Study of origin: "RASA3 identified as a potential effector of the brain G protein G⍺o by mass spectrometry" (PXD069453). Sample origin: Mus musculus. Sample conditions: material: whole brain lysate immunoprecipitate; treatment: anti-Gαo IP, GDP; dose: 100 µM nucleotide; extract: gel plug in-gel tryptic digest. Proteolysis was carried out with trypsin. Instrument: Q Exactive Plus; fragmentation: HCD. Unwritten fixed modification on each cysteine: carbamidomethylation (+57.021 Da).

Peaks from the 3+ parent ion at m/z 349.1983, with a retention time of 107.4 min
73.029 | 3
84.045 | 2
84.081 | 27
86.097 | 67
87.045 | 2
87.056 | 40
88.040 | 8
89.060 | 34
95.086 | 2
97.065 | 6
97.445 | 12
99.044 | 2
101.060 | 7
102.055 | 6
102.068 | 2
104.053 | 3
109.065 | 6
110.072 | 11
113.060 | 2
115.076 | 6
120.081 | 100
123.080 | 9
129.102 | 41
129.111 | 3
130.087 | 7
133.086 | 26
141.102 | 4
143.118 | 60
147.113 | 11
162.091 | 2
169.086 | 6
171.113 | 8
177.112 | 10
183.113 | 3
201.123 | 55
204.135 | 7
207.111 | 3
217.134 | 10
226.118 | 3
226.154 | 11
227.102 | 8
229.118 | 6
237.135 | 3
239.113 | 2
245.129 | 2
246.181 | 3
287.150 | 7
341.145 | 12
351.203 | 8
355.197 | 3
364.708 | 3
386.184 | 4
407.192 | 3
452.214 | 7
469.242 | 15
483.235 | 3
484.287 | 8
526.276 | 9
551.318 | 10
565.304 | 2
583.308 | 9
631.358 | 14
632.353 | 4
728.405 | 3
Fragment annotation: y1+ +K at 147.113, y2+ +V at 246.181, y4+ +TH at 484.287, y5+ +F at 631.358, y6+ +P at 728.405, y6++ at 364.708, b2+ +GL at 171.113, y1-H2O+ at 129.102, y1-NH3+ at 130.087, a2+ at 143.118, int FTH at 386.184, int PFTH at 483.235, immonium K-NH3 at 84.081, immonium L/I at 86.097, immonium H at 110.072, immonium F at 120.081
Top candidate: GLFPFTHVK
Chance of being right: 0.99
Modifications: none; Molecular formula: C52H76N12O11; Theoretical neutral mass: 1044.5757 Da; Precursor error: -2.5 ppm; Bond coverage: 6 of 8; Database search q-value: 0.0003; Precursor neutral mass: 1044.573 Da